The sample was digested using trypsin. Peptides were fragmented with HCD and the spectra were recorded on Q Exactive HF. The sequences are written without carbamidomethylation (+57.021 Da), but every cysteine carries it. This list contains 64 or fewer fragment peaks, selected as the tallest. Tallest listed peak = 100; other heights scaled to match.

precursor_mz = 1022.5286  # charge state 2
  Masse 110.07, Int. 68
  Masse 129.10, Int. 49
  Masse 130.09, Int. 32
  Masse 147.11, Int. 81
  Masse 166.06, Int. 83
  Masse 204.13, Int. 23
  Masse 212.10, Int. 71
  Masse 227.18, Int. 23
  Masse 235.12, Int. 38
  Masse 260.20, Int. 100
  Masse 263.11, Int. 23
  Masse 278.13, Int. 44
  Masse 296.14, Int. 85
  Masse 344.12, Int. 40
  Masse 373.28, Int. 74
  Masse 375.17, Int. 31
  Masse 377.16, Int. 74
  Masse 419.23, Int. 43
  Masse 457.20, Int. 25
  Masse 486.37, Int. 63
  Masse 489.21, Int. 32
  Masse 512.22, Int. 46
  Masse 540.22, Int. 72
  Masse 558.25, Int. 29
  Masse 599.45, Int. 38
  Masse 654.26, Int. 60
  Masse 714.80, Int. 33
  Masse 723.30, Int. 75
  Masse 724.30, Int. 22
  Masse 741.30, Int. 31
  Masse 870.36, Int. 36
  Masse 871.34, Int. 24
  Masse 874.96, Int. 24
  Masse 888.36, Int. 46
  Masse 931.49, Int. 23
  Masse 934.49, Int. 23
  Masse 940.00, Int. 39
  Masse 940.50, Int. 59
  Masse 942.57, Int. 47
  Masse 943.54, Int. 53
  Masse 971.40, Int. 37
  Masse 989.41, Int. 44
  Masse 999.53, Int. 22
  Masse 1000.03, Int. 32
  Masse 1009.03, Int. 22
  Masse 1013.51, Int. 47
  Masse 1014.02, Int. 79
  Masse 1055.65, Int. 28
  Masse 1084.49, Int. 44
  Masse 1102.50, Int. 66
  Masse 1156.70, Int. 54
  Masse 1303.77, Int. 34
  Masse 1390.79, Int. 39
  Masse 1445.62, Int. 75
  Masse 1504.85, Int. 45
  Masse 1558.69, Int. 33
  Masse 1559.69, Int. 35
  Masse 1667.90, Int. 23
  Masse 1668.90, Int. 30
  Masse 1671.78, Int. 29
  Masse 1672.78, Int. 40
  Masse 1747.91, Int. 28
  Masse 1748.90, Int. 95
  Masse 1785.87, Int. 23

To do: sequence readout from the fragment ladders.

Converting the precursor at m/z 1022.5286 (2+) to neutral mass gives 2043.043 Da.

y ladder, starting at 19.018 for water plus a proton, read from the C-terminus:
y1 147.11: +128.09 = K
y2 260.20: +113.09 = L/I
y3 373.28: +113.08 = L/I
y4 486.37: +113.09 = L/I
y5 599.45: +113.08 = L/I
y 942.57: +343.12 = an unresolved gap
y 1055.65: +113.08 = L/I
y 1156.70: +101.05 = T
y 1303.77: +147.07 = F
y 1390.79: +87.02 = S
y 1504.85: +114.06 = N
y 1667.90: +163.05 = Y
Whole peptide (MH+) minus the last y ion: 376.15 = an unresolved gap

In the b series, reading runs from the N-terminus and begins at a proton (1.007):
b1 166.06: +165.05 = H with the terminal +27.99
b2 263.11: +97.05 = P
b3 377.16: +114.05 = N
b4 540.22: +163.06 = Y
b5 654.26: +114.04 = N
b6 741.30: +87.04 = S
b7 888.36: +147.06 = F
b8 989.41: +101.05 = T
b9 1102.50: +113.09 = L/I
b 1445.62: +343.12 = an unresolved gap
b 1558.69: +113.07 = L/I
b 1671.78: +113.09 = L/I
What is left from the last b ion to MH+ less water: 354.26 = an unresolved gap

These singly charged ions give only part of the sequence: [+27.9949]-HPNYNSFTL(343.12 Da)LLLLK. Any L could be I.

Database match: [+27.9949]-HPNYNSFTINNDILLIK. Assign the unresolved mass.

NND weighs 343.113, for the gap of 343.12.
Calculated mass 2043.043 Da; observed 2043.043 Da.

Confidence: 0.90
Ions assigned: 110.07 = immonium H, 129.10 = y1-18, 130.09 = y1-17, 147.11 = y1, 166.06 = b1, 212.10 = int. PN, 227.18 = int. IL, 235.12 = a2, 260.20 = y2, 263.11 = b2, 344.12 = int. NND, 373.28 = y3, 375.17 = int. PNY, 377.16 = b3, 457.20 = int. INND, 486.37 = y4, 489.21 = int. PNYN, 512.22 = a4, 540.22 = b4, 599.45 = y5, 654.26 = b5, 714.80 = b12-17^2, 723.30 = b12^2, 741.30 = b6, 870.36 = b7-18, 871.34 = b7-17, 888.36 = b7, 931.49 = y16-17^2, 940.00 = y16^2, 940.50 = y16^2 isotope, 942.57 = y8, 971.40 = b8-18, 989.41 = b8, 1014.02 = prec-17^2, 1055.65 = y9, 1084.49 = b9-18, 1102.50 = b9, 1156.70 = y10, 1303.77 = y11, 1390.79 = y12, 1445.62 = b12, 1504.85 = y13, 1558.69 = b13, 1559.69 = b13 isotope, 1667.90 = y14, 1668.90 = y14 isotope, 1671.78 = b14, 1672.78 = b14 isotope